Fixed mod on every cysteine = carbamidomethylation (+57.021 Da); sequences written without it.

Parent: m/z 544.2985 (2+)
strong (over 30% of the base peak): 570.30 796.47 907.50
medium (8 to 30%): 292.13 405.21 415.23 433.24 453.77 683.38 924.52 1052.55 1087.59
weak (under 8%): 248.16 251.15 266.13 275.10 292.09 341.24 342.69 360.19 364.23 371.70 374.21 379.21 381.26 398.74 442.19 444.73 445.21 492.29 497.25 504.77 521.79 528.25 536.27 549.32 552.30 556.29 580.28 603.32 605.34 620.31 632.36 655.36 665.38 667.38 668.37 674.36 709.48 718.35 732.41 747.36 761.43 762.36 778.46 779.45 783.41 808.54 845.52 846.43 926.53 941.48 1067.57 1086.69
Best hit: YQLIHQGTK [99%]
PTMs: none
Theoretical neutral mass: 1086.5822 Da
Error: +0.2 ppm
Matched intensity: 75%
Bonds covered: 8 of 8
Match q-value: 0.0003
Protein match: Glucose-6-phosphate isomerase (GPI, P06744)
Position in protein: 392-400
Taxon: Homo sapiens
Neutral mass: 1086.582 Da
Residues the ladder does not order: none
Peak identities:
- 248.16: y2
- 433.24: y4
- 570.30: y5
- 683.38: y6
- 796.47: y7
- 398.74: y7^2
- 924.52: y8
- 292.13: b2
- 405.21: b3
- 655.36: b5
- 783.41: b6
- 941.48: b8
- 415.23: y4-H2O
- 552.30: y5-H2O
- 665.38: y6-H2O
- 778.46: y7-H2O
- 779.45: y7-NH3
- 907.50: y8-NH3
- 453.77: y8-H2O^2
- 275.10: b2-NH3
- 1087.59: prec
- 266.13: int HQ
- 364.23: int LIH
- 379.21: int IHQ
- 492.29: int QLIH

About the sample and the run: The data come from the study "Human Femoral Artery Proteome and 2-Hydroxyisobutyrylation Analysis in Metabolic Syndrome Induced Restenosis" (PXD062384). Source organism: Homo sapiens. The proteins underwent trypsin digestion. Recorded on timsTOF Pro. Fragment m/z values are singly charged equivalents where a charge could be assigned, and as recorded otherwise.